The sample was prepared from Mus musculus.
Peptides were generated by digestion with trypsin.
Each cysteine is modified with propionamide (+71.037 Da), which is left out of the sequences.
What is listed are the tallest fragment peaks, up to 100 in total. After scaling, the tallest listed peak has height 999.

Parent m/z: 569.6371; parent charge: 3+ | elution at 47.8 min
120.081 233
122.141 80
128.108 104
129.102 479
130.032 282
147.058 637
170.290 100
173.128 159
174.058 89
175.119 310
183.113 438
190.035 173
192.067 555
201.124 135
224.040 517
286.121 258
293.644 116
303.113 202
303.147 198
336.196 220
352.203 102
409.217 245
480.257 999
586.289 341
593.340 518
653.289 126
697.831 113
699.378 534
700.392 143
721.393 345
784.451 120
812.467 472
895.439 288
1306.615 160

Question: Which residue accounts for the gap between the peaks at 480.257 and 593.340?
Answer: The gap is 113.083, which matches leucine or isoleucine (L/I), residue mass 113.084.

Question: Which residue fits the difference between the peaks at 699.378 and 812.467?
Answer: Delta = 113.089; match: leucine or isoleucine (L/I) (residue mass 113.084).

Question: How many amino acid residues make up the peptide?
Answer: Length: 14 residues.

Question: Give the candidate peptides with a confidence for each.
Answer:
1. VTNRDIICQIAYAR 99%

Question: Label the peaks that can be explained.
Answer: 480.257 -> y4, 699.378 -> b6, 593.340 -> y5, 812.467 -> b7, 183.113 -> b2-H2O, 721.393 -> y6, 586.289 -> b5, 175.119 -> y1, 895.439 -> y7, 409.217 -> y3, 303.113 -> int. CQ, 173.128 -> a2, 201.124 -> b2

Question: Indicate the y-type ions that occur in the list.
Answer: y1, y3, y4, y5, y6 and y7.

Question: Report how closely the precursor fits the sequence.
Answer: -2.3 ppm, based on a calculated m/z of 569.6384.